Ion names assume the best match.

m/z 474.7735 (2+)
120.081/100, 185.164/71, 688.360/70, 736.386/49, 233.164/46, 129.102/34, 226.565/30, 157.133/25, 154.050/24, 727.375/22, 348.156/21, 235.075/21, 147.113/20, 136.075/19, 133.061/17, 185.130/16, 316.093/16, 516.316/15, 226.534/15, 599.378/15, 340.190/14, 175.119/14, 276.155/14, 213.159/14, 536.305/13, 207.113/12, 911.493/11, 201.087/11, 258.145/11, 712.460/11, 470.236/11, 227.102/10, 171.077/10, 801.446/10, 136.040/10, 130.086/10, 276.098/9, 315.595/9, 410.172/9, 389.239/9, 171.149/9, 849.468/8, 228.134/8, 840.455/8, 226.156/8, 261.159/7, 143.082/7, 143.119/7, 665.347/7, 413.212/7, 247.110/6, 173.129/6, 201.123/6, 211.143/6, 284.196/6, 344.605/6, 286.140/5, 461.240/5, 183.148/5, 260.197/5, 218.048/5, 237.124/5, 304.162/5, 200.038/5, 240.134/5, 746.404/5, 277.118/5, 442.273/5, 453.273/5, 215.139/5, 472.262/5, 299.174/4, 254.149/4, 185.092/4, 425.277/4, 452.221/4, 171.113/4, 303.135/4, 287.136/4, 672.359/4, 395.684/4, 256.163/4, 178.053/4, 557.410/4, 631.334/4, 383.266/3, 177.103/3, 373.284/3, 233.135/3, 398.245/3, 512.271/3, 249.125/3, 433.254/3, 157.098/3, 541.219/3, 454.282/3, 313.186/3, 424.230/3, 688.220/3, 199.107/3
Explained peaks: imm. F = 120.081, y(1)-H2O = 129.102, y(1)-NH3 = 130.086, y(1) = 147.113, a(2) = 185.164, b(2) = 213.159, y(2)-H2O = 258.145, y(2) = 276.155, b(3) = 284.196, int(AEF) = 348.156, y(3) = 389.239, int(IAEF) = 461.240, y(4) = 536.305, y(5) = 665.347, y(6) = 736.386, y(7) = 849.468
Peptide call: VIAEFLEK (secure)
Modifications: none
Monoisotopic mass: 947.5328 Da
Mass error: -0.4 ppm
Matched intensity: 34%
Bond coverage: 7 of 7
Source protein: ATPase (AAA+ superfamily) (Ferpe_1525, H9UDK0)
Taxon: Fervidobacterium pennivorans

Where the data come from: The analysed material came from Fervidobacterium pennivorans DSM 9078. Experimental condition: strain: DSM 9078; genome: CP003260. The enzyme used for digestion was trypsin. The data come from Orbitrap Exploris 480.